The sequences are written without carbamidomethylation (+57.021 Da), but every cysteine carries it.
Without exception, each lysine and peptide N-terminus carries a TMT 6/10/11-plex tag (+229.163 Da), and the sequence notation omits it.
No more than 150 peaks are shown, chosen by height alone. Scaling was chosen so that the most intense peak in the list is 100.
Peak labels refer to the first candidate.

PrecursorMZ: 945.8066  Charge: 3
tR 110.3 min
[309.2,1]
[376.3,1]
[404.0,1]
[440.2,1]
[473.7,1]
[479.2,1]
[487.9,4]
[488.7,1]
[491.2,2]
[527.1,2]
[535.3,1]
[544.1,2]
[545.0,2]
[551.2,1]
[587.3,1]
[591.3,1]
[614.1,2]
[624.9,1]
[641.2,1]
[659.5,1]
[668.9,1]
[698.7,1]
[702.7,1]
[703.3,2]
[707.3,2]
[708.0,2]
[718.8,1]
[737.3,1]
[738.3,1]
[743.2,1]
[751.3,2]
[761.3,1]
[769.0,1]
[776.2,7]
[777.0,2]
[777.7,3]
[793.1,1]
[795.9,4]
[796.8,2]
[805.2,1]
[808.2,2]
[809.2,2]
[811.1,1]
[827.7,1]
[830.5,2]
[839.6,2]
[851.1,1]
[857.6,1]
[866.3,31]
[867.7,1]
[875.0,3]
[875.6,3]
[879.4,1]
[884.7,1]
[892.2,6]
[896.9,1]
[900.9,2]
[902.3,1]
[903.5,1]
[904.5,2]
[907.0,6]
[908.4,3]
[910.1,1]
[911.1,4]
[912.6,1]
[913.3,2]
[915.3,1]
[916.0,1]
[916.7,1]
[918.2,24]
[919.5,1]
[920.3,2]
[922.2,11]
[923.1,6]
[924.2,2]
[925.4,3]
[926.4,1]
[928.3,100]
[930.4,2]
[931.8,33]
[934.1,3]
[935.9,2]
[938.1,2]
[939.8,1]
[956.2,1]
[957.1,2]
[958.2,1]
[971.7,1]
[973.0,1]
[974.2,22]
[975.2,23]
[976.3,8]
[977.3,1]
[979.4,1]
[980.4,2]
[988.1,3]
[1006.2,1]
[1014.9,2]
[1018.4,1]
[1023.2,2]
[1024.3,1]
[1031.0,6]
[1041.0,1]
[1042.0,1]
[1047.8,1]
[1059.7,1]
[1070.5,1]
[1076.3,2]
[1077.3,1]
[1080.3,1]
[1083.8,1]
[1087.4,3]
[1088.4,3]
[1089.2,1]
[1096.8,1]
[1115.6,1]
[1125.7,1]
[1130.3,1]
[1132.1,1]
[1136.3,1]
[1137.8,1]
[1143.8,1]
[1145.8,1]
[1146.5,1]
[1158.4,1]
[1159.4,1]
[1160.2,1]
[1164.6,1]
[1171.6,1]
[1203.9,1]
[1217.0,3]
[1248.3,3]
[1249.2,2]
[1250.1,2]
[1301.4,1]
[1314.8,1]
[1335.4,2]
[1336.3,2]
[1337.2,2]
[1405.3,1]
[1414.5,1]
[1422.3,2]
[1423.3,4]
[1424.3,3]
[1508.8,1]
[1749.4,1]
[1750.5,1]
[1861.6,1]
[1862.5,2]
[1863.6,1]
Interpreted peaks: y_6 at 776.2; y_8 +PT at 974.2; y_8++ at 487.9; y_9 +L at 1087.4; y_9++ at 544.1; y_13++ at 707.3; y_17++ at 908.4; b_8 at 1248.3; b_9 +S at 1335.4; b_10 +S at 1422.3; b_12++ +PA at 795.9; b_14++ +SA at 875.0; b_15++ +L at 931.8; b_15-H2O++ at 922.2; b_14-H2O++ or b_14-NH3++ at 866.3; y_6 isotope at 777.0; y_9 isotope at 1088.4; b_8 isotope at 1249.2; b_9 isotope at 1336.3
Rank 1: FTYYTDDLSSPASALPTPQFTQR
Certainty: 90%
Formula: C126[13C]4H192N29[15N]O41; Monoisotopic mass: 2834.3966 Da; Error: +0.5 ppm; Bonds covered: 8 of 22; Protein: Prickle-like protein 1 (Prickle1, Q3U5C7); Residues: 792-814; Order not shown by the fragments: F1-D6, D7-L8, P11-A12, S13-A14, P16-T17, P18-R23

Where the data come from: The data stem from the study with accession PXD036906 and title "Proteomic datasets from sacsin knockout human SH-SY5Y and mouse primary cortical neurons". Origin (species): Mus musculus. The protein sample was treated with trypsin for digestion. Fragmentation technique: CID. Fragment masses are of low resolution, good to about 0.5 m/z.